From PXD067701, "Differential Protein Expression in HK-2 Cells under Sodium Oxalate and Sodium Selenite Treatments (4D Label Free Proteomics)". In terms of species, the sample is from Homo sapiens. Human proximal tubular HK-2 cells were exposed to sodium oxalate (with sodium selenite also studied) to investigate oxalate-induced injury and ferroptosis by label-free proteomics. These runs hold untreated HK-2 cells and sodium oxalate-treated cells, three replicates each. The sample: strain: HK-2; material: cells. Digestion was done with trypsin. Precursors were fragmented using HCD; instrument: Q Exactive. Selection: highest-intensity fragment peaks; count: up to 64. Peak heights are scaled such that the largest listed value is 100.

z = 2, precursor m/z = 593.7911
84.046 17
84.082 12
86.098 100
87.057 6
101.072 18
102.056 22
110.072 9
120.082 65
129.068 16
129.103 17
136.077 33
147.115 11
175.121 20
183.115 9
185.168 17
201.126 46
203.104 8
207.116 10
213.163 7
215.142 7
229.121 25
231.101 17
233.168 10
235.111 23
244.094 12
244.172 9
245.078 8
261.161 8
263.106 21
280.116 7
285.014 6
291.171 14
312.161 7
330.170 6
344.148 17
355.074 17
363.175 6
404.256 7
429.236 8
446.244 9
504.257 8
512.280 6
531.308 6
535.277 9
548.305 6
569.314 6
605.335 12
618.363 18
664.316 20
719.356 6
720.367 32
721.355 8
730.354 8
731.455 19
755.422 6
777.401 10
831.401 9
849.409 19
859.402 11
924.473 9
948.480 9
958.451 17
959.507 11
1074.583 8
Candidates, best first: {"FDFIESC[Carbamidomethyl]LR": 0.75}
Precursor neutral mass: 1185.568 Da
Peak assignments: {"84.05": "Imm-E-H2O", "86.10": "Imm-L/I", "102.06": "Imm-E", "120.08": "Imm-F", "175.12": "y1", "235.11": "a2", "263.11": "b2", "312.16": "internal IES-H2O", "330.17": "internal IES", "535.28": "y4", "664.32": "y5", "777.40": "y6", "924.47": "y7"}